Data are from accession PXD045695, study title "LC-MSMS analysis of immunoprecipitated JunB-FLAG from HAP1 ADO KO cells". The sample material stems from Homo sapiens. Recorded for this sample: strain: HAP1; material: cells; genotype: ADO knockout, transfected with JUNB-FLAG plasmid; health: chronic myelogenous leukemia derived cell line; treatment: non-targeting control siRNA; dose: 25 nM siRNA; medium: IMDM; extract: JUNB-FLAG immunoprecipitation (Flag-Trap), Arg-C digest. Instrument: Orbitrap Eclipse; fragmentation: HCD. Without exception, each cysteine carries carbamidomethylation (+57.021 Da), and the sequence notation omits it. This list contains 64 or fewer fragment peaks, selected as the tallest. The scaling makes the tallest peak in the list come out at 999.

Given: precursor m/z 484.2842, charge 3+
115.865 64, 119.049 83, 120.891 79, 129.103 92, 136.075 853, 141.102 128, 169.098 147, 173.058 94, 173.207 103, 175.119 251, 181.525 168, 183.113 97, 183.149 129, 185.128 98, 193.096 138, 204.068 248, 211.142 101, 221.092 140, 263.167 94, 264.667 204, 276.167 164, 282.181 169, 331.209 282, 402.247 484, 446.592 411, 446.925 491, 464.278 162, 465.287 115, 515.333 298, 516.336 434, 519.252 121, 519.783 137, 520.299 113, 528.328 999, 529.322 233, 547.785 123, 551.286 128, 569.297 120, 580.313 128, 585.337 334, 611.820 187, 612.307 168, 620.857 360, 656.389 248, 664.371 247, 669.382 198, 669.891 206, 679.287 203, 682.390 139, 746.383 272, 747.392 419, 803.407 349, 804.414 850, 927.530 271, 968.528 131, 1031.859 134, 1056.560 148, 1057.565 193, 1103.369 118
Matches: {"LPALEGTLQPQKR": "high"}
Elemental formula: C64H111N19O19
Matched intensity: 39%
Bonds covered: 9 of 12
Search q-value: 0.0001
From protein: [F-actin]-monooxygenase MICAL3 (MICAL3, Q7RTP6)
Protein positions: 1568-1580
Species: Homo sapiens
Precursor neutral mass: 1449.831 Da
Fragment annotation: 175.119 is y1+; 528.328 is y4+; 264.667 is y4++; 656.389 is y5+; 927.530 is y8+; 464.278 is y8++; 1056.560 is y9+; 585.337 is y10++; 620.857 is y11++; 669.382 is y12++; 446.592 is y12+++; 211.142 is b2+; 282.181 is b3+; 682.390 is b7+; 519.783 is y9-H2O++; 664.371 is b7-H2O+; 183.149 is a2+; 569.297 is int PALEGT; 446.925 is y12+++ 13C; 1057.565 is y9+ 13C